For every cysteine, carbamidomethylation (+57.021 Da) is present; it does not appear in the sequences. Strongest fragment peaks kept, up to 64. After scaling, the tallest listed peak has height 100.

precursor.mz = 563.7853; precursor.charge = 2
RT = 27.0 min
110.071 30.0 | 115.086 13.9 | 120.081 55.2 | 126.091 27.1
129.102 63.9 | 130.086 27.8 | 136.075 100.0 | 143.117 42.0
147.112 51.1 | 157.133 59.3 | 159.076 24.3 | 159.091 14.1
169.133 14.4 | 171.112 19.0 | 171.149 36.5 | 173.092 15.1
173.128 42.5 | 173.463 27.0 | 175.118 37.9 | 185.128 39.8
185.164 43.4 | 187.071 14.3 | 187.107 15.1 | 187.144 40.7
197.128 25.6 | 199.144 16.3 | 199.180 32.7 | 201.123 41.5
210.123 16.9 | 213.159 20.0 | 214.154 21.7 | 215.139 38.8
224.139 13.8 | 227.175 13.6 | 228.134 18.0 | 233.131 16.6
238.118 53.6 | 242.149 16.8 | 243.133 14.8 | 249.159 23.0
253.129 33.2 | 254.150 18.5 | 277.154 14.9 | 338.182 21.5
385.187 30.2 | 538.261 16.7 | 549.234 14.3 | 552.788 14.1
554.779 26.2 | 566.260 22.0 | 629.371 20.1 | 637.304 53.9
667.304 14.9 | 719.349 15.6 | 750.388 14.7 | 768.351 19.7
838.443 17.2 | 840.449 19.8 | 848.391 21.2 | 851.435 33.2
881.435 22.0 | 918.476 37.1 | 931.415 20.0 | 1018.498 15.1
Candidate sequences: {"QFTIGYQNR": "98%"}
Calculated monoisotopic mass: 1125.5567 Da
Error: -0.6 ppm
Explained intensity: 18%
Backbone bonds with an ion: 4 of 8
Measured neutral mass: 1125.556 Da
Marked peaks:
m/z 175.118: y1 +R
m/z 637.304: y5
m/z 750.388: y6 +I
m/z 851.435: y7 +T
m/z 554.779: parent-H2O²⁺
m/z 120.081: immonium F
m/z 136.075: immonium Y

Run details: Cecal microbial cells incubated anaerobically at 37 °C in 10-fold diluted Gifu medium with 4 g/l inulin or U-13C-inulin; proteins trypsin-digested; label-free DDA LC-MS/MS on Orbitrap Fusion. Protein cleavage by trypsin. Recorded with HCD fragmentation (instrument: Orbitrap Fusion).